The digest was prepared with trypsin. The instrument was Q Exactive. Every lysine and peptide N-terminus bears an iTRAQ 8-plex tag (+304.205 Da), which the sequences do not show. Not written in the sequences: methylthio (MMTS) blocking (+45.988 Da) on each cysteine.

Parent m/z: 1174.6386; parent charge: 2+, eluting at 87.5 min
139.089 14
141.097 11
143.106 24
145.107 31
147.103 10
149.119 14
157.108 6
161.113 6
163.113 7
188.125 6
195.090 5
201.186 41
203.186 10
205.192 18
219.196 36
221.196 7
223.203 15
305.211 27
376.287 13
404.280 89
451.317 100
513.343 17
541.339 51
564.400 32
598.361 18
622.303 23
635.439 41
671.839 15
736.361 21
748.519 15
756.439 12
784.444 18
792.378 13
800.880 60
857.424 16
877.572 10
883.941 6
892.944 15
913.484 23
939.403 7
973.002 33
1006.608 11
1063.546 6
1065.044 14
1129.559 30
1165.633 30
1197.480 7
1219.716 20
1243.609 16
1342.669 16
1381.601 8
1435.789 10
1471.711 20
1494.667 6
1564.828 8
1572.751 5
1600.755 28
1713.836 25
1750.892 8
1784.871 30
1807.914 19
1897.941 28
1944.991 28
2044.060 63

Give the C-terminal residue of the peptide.
Lysine, written K.

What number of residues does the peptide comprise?
Peptide length = 15 residues.

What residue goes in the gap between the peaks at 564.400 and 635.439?
Between the peaks lies a gap of 71.039, matching alanine (A), for which the residue mass is 71.037.

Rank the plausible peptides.
VHGWETDNVEEIAIK - 90%; or VHGWETDNVEEIALK - 10%
These differ only by I and L, which have the same mass.

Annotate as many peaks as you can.
305.211 tag ion, 376.287 a1, 404.280 b1, 451.317 y1, 513.343 a2, 541.339 b2, 564.400 y2, 598.361 b3, 622.303 b8^2, 635.439 y3, 671.839 b9^2, 736.361 b10^2, 748.519 y4, 784.444 b4, 800.880 b11^2, 857.424 b12^2, 877.572 y5, 883.941 b13-H2O^2, 892.944 b13^2, 913.484 b5, 973.002 y14^2, 1006.608 y6, 1129.559 b7, 1165.633 precursor-H2O^2, 1219.716 y8, 1243.609 b8, 1342.669 b9, 1435.789 y10, 1471.711 b10, 1564.828 y11, 1572.751 a11, 1600.755 b11, 1713.836 b12, 1784.871 b13, 1897.941 b14, 1944.991 y14

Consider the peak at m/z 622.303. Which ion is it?
That's b8^2 at m/z 622.303, in other words the first 8 residues (VHGWETDN), charge 2+.

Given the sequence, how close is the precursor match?
Theoretical m/z = 1174.6389, thus error = -0.3 ppm.

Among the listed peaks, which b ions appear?
b1, b2, b3, b4, b5, b7, b8, b9, b10, b11, b12, b13 and b14.